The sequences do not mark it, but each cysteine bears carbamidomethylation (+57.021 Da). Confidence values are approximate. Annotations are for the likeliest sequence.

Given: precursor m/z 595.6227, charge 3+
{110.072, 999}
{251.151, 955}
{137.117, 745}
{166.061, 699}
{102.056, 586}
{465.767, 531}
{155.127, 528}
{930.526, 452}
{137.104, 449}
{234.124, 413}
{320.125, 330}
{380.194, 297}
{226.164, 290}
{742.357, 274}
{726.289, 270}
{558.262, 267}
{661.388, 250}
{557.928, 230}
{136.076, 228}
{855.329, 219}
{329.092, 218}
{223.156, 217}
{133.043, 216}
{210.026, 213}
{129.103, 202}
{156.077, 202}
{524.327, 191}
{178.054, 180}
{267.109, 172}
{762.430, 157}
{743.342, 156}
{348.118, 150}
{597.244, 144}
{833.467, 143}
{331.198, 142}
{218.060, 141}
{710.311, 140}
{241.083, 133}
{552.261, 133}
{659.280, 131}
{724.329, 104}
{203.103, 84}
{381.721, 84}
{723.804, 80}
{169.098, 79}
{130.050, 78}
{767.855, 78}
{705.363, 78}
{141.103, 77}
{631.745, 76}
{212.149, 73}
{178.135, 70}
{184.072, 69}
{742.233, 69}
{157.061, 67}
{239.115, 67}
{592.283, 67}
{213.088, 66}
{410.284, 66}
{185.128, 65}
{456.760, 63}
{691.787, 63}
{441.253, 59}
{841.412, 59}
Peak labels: 155.127 [y1], 226.164 [y2], 410.284 [y4], 524.327 [y5], 661.388 [y6], 331.198 [y6²⁺], 762.430 [y7], 381.721 [y7²⁺], 833.467 [y8], 930.526 [y9], 465.767 [y9²⁺], 767.855 [y14²⁺], 557.928 [y15³⁺], 251.151 [b2], 380.194 [b3], 597.244 [b5], 726.289 [b6], 855.329 [b7], 723.804 [b13²⁺], 137.117 [y1-H2O], 456.760 [y9-H2O²⁺], 223.156 [a2], 141.103 [PA-CO internal], 169.098 [PA internal], 185.128 [AL internal], 218.060 [GC internal], 239.115 [TH internal], 267.109 [HE internal], 592.283 [PATHNA internal], 102.056 [imm. E], 110.072 [imm. H], 133.043 [imm. C(cam)], 558.262 [y15³⁺ M+1]
Call: IHEGCEEPATHNALAK(+8.01)
How sure: 0.99
Competing matches: none in contention
Elemental formula: C68[13C]6H117N21[15N]2O26S
Precursor mass error: +3.4 ppm
Share of listed intensity explained: 63%
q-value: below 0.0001
Order taken from the database: G4-C5

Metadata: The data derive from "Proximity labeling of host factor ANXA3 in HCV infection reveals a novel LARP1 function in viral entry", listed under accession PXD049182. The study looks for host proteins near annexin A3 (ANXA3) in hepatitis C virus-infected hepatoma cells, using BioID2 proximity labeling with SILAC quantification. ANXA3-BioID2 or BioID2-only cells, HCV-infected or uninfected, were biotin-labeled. Sample conditions: organism: Homo sapiens; hepatitis C virus; strain: Huh7.5; material: cell lysate streptavidin pull-down; extract: biotinylated proteins, streptavidin enrichment, in-gel trypsin digest. Cleavage enzyme: trypsin. Peptides were fragmented with HCD and the spectra were recorded on Q Exactive.